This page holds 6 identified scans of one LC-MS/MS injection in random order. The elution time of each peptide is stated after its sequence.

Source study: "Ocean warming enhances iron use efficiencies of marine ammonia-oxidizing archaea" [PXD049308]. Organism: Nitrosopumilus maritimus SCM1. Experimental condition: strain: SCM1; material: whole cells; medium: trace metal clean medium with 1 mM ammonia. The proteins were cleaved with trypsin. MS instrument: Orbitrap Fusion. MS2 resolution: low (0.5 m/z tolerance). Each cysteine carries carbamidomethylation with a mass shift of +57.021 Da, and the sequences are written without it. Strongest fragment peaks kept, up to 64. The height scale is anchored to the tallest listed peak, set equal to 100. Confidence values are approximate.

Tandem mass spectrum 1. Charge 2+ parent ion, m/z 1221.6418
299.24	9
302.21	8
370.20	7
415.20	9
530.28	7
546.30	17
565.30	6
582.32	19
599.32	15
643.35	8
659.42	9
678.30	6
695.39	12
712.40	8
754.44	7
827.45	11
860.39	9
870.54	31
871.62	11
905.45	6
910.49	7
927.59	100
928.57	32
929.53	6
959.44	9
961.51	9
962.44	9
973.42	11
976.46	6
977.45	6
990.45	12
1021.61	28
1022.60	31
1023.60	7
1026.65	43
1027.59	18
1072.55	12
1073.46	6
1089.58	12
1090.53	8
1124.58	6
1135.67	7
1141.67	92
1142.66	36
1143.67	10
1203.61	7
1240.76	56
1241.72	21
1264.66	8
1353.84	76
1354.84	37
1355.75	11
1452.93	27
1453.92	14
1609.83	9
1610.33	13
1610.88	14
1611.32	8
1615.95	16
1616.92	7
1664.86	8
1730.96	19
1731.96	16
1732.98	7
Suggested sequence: IANANDIDYVLVDVGPNLGSLNR
P(correct): 0.99
Assignments:
299.24	9	b3
302.21	8	?
370.20	7	b4
415.20	9	?
530.28	7	?
546.30	17	y5
565.30	6	?
582.32	19	b6-NH3
599.32	15	b6
643.35	8	?
659.42	9	y6
678.30	6	?
695.39	12	b7-NH3
712.40	8	b7
754.44	7	?
827.45	11	b8
860.39	9	?
870.54	31	y8
871.62	11	y8 isotope
905.45	6	?
910.49	7	y9-NH3
927.59	100	y9
928.57	32	y9 isotope
929.53	6	?
959.44	9	?
961.51	9	?
962.44	9	a9
973.42	11	b9-NH3
976.46	6	?
977.45	6	?
990.45	12	b9
1021.61	28	?
1022.60	31	?
1023.60	7	?
1026.65	43	y10
1027.59	18	y10 isotope
1072.55	12	b10-NH3
1073.46	6	b10-NH3 isotope
1089.58	12	b10
1090.53	8	b10 isotope
1124.58	6	y11-NH3
1135.67	7	?
1141.67	92	y11
1142.66	36	y11 isotope
1143.67	10	?
1203.61	7	?
1240.76	56	y12
1241.72	21	y12 isotope
1264.66	8	?
1353.84	76	y13
1354.84	37	y13 isotope
1355.75	11	?
1452.93	27	y14
1453.92	14	y14 isotope
1609.83	9	?
1610.33	13	?
1610.88	14	?
1611.32	8	?
1615.95	16	y15
1616.92	7	y15 isotope
1664.86	8	?
1730.96	19	y16
1731.96	16	y16 isotope
1732.98	7	?
Recorded at 46.7 min

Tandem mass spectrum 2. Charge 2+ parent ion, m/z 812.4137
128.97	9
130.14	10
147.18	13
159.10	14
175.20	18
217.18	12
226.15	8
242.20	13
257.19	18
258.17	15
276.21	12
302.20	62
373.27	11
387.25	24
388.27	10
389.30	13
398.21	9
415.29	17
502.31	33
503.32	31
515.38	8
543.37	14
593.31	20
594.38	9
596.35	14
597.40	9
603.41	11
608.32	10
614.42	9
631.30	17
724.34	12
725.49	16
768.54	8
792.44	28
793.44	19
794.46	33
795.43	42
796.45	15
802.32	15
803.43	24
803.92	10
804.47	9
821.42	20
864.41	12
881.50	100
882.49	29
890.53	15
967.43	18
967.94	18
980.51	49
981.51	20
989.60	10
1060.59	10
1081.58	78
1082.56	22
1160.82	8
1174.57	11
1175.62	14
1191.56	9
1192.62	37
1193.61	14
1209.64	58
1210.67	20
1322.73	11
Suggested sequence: LGMIQTVSYQNNQK
P(correct): 0.99
Assignments:
128.97	9	?
130.14	10	y1-NH3
147.18	13	y1
159.10	14	?
175.20	18	?
217.18	12	?
226.15	8	?
242.20	13	?
257.19	18	y2-H2O
258.17	15	?
276.21	12	?
302.20	62	b3
373.27	11	?
387.25	24	a4
388.27	10	?
389.30	13	y3
398.21	9	?
415.29	17	b4
502.31	33	?
503.32	31	y4
515.38	8	a5
543.37	14	b5
593.31	20	?
594.38	9	?
596.35	14	?
597.40	9	?
603.41	11	?
608.32	10	?
614.42	9	?
631.30	17	y5
724.34	12	?
725.49	16	b7-H2O
768.54	8	?
792.44	28	?
793.44	19	?
794.46	33	y6
795.43	42	?
796.45	15	?
802.32	15	?
803.43	24	prec-H2O^2+
803.92	10	?
804.47	9	?
821.42	20	?
864.41	12	y7-NH3
881.50	100	y7
882.49	29	y7 isotope
890.53	15	?
967.43	18	?
967.94	18	?
980.51	49	y8
981.51	20	y8 isotope
989.60	10	?
1060.59	10	?
1081.58	78	y9
1082.56	22	y9 isotope
1160.82	8	?
1174.57	11	?
1175.62	14	?
1191.56	9	?
1192.62	37	y10-NH3
1193.61	14	y10-NH3 isotope
1209.64	58	y10
1210.67	20	y10 isotope
1322.73	11	y11
Recorded at 20.3 min

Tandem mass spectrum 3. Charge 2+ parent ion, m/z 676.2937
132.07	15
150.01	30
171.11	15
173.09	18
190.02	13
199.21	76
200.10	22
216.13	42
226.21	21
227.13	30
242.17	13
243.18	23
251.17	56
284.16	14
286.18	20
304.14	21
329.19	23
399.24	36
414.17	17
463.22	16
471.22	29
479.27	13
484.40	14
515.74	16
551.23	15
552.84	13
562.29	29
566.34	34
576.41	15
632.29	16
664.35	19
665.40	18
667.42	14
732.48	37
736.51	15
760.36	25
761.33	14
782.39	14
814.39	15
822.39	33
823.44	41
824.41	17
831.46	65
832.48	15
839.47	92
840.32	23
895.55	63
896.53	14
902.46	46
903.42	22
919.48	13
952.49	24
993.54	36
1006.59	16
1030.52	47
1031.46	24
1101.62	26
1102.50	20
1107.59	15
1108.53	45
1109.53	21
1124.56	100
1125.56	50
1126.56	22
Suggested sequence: SEMFHQAAQATM
P(correct): 0.99
Assignments:
132.07	15	y1-H2O
150.01	30	y1
171.11	15	?
173.09	18	?
190.02	13	?
199.21	76	b2-H2O
200.10	22	?
216.13	42	?
226.21	21	?
227.13	30	?
242.17	13	?
243.18	23	?
251.17	56	y2
284.16	14	?
286.18	20	?
304.14	21	?
329.19	23	?
399.24	36	?
414.17	17	?
463.22	16	?
471.22	29	?
479.27	13	?
484.40	14	?
515.74	16	?
551.23	15	?
552.84	13	?
562.29	29	?
566.34	34	?
576.41	15	?
632.29	16	b5
664.35	19	?
665.40	18	?
667.42	14	prec-H2O^2+
732.48	37	?
736.51	15	?
760.36	25	b6
761.33	14	b6 isotope
782.39	14	?
814.39	15	b7-NH3
822.39	33	?
823.44	41	?
824.41	17	?
831.46	65	b7
832.48	15	b7 isotope
839.47	92	?
840.32	23	?
895.55	63	?
896.53	14	?
902.46	46	b8
903.42	22	b8 isotope
919.48	13	?
952.49	24	?
993.54	36	?
1006.59	16	?
1030.52	47	b9
1031.46	24	b9 isotope
1101.62	26	b10
1102.50	20	b10 isotope
1107.59	15	?
1108.53	45	?
1109.53	21	?
1124.56	100	?
1125.56	50	?
1126.56	22	?
Recorded at 17.8 min

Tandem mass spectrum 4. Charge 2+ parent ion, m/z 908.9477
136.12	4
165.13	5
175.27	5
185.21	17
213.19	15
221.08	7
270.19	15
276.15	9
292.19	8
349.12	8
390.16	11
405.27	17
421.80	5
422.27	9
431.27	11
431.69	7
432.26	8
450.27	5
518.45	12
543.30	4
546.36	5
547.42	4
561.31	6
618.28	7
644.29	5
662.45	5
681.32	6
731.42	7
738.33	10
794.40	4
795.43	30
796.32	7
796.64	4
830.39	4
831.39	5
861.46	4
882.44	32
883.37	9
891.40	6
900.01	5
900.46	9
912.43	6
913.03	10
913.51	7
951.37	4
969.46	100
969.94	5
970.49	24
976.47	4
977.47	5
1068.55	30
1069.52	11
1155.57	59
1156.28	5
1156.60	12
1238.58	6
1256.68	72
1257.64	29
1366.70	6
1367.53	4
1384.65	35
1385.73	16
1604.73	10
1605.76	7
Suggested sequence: LVGYQTSVSSGGYQTNR
P(correct): 0.99
Assignments:
136.12	4	imm(Y)
165.13	5	?
175.27	5	y1
185.21	17	a2
213.19	15	b2
221.08	7	?
270.19	15	b3
276.15	9	?
292.19	8	?
349.12	8	?
390.16	11	y3
405.27	17	a4
421.80	5	?
422.27	9	?
431.27	11	?
431.69	7	?
432.26	8	?
450.27	5	?
518.45	12	y4
543.30	4	b5-H2O
546.36	5	?
547.42	4	?
561.31	6	b5
618.28	7	?
644.29	5	b6-H2O
662.45	5	b6
681.32	6	y5
731.42	7	b7-H2O
738.33	10	y6
794.40	4	?
795.43	30	y7
796.32	7	y7 isotope
796.64	4	?
830.39	4	b8-H2O
831.39	5	b8-NH3
861.46	4	?
882.44	32	y8
883.37	9	y8 isotope
891.40	6	?
900.01	5	prec-H2O^2+
900.46	9	?
912.43	6	?
913.03	10	?
913.51	7	?
951.37	4	y9-H2O
969.46	100	y9
969.94	5	?
970.49	24	?
976.47	4	?
977.47	5	?
1068.55	30	y10
1069.52	11	y10 isotope
1155.57	59	y11
1156.28	5	?
1156.60	12	?
1238.58	6	y12-H2O
1256.68	72	y12
1257.64	29	y12 isotope
1366.70	6	y13-H2O
1367.53	4	y13-H2O isotope
1384.65	35	y13
1385.73	16	y13 isotope
1604.73	10	y15
1605.76	7	y15 isotope
Recorded at 14.6 min

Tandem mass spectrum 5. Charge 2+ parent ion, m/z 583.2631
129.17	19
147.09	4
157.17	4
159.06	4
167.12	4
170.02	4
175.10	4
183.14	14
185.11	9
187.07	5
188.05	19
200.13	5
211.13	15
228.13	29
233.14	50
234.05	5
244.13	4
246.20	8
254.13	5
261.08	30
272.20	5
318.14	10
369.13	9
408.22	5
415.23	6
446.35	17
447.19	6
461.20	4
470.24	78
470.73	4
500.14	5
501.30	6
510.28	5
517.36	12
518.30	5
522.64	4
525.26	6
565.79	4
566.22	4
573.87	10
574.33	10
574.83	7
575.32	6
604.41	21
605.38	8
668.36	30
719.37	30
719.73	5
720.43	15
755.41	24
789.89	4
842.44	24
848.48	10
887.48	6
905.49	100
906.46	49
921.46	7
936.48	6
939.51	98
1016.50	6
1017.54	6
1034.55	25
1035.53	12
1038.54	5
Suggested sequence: MEGEDSASIAR
P(correct): 0.99
Assignments:
129.17	19	?
147.09	4	?
157.17	4	y1-H2O
159.06	4	?
167.12	4	?
170.02	4	?
175.10	4	y1
183.14	14	?
185.11	9	?
187.07	5	?
188.05	19	?
200.13	5	?
211.13	15	?
228.13	29	y2-H2O
233.14	50	a2
234.05	5	?
244.13	4	b2-NH3
246.20	8	y2
254.13	5	?
261.08	30	b2
272.20	5	?
318.14	10	b3
369.13	9	?
408.22	5	?
415.23	6	?
446.35	17	y4
447.19	6	b4
461.20	4	?
470.24	78	?
470.73	4	?
500.14	5	?
501.30	6	?
510.28	5	?
517.36	12	y5
518.30	5	y5 isotope
522.64	4	?
525.26	6	?
565.79	4	?
566.22	4	?
573.87	10	?
574.33	10	prec-H2O^2+
574.83	7	?
575.32	6	?
604.41	21	y6
605.38	8	y6 isotope
668.36	30	?
719.37	30	y7
719.73	5	?
720.43	15	?
755.41	24	?
789.89	4	?
842.44	24	?
848.48	10	y8
887.48	6	y9-H2O
905.49	100	y9
906.46	49	y9 isotope
921.46	7	?
936.48	6	?
939.51	98	?
1016.50	6	y10-H2O
1017.54	6	?
1034.55	25	y10
1035.53	12	y10 isotope
1038.54	5	?
Recorded at 7.1 min

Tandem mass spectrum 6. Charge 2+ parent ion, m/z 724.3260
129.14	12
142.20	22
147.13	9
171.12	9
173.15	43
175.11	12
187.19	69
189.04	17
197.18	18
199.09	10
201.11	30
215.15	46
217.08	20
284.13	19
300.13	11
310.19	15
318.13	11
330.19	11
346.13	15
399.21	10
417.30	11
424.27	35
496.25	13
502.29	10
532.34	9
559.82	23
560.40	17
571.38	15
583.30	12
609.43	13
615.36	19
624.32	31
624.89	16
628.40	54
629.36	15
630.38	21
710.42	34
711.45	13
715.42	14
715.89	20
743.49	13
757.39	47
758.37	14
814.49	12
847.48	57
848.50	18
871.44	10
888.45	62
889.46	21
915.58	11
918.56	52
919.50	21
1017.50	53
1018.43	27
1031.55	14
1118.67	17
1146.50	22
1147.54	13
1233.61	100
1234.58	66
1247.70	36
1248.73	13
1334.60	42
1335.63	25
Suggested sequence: ITSEEMEGFNYK
P(correct): 0.99
Assignments:
129.14	12	y1-H2O
142.20	22	?
147.13	9	y1
171.12	9	?
173.15	43	?
175.11	12	?
187.19	69	a2
189.04	17	?
197.18	18	b2-H2O
199.09	10	?
201.11	30	?
215.15	46	b2
217.08	20	?
284.13	19	b3-H2O
300.13	11	?
310.19	15	y2
318.13	11	?
330.19	11	?
346.13	15	?
399.21	10	?
417.30	11	?
424.27	35	y3
496.25	13	?
502.29	10	?
532.34	9	a5
559.82	23	?
560.40	17	b5
571.38	15	y4
583.30	12	?
609.43	13	?
615.36	19	?
624.32	31	?
624.89	16	?
628.40	54	y5
629.36	15	y5 isotope
630.38	21	?
710.42	34	?
711.45	13	?
715.42	14	prec-H2O^2+
715.89	20	?
743.49	13	?
757.39	47	y6
758.37	14	y6 isotope
814.49	12	?
847.48	57	?
848.50	18	?
871.44	10	y7-NH3
888.45	62	y7
889.46	21	y7 isotope
915.58	11	?
918.56	52	?
919.50	21	?
1017.50	53	y8
1018.43	27	y8 isotope
1031.55	14	?
1118.67	17	?
1146.50	22	y9
1147.54	13	y9 isotope
1233.61	100	y10
1234.58	66	y10 isotope
1247.70	36	?
1248.73	13	?
1334.60	42	y11
1335.63	25	y11 isotope
Recorded at 21.1 min